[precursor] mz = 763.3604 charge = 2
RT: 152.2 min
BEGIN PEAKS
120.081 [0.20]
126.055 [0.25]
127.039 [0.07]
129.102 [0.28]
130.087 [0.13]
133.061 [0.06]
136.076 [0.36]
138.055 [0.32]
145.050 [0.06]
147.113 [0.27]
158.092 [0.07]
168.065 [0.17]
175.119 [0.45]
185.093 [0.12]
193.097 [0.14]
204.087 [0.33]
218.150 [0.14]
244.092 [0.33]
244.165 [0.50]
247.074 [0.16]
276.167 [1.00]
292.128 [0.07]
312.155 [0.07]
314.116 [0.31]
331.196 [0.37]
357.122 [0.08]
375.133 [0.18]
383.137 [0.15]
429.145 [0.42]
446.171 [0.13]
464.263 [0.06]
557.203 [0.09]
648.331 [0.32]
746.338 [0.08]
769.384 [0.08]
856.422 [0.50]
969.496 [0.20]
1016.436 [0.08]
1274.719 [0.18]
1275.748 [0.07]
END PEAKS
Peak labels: y(8) = 856.422, y(2) = 244.165, b(4) = 429.145, y(3) = 331.196, b(3) = 314.116, y(1)-H2O = 129.102, y(1) = 147.113, immonium F = 120.081, y(9) = 969.496, int. MDQ = 375.133, int. AMDQ = 446.171, y(1)-NH3 = 130.087, b(5) = 557.203, y(7) = 769.384, int. SGF = 292.128
Candidate peptides:
1. (-17.03)-QAMDQISSGFFSPK: 0.99
PTMs: cyclisation to pyroglutamate on the N-terminus; From protein: Alpha-1,4 glucan phosphorylase (PYGL, A0ABI7VWS2); Location: 771-784; Protein's organism: Felis catus; Residues whose order the peaks leave open: Q1-M3, S8-F11

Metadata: The sample was sourced from Felis catus. Conditions of this sample: material: brain tissue; health: healthy. The protein sample was treated with trypsin for digestion. The instrument in this experiment was Q Exactive HF; ions were fragmented by HCD.